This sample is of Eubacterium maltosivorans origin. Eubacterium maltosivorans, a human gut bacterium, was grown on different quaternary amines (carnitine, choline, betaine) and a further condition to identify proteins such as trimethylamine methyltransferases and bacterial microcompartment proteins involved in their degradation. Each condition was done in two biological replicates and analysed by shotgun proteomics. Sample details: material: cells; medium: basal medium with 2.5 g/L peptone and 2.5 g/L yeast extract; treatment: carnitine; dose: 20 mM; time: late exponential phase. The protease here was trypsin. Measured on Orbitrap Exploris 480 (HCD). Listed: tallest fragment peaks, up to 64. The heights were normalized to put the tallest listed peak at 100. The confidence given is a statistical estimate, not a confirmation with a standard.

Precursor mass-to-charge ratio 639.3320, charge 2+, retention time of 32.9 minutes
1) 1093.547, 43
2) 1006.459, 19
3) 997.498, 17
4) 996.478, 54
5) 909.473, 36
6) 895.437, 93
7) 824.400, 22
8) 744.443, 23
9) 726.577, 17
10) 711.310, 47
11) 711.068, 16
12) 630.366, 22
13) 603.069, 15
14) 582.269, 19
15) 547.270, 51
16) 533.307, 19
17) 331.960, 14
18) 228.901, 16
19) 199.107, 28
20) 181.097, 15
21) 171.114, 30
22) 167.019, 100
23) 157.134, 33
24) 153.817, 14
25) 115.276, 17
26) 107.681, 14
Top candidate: AIPTAIEFMER
Assignment confidence: confident
Other candidates: none close
Modified residues: none | Calculated mass: 1276.6486 Da | Error: +0.7 ppm | Explained intensity: 49% | Bond coverage: 6 of 10 | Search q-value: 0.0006 | Order taken from the database: A1-I2, F8-R11
Labelled peaks:
ion	m/z
a2	157.134
PT-CO internal	171.114
PT-H2O internal	181.097
PT internal	199.107
y9++	547.270
y4	582.269
y5	711.310
y6	824.400
y7	895.437
y8	996.478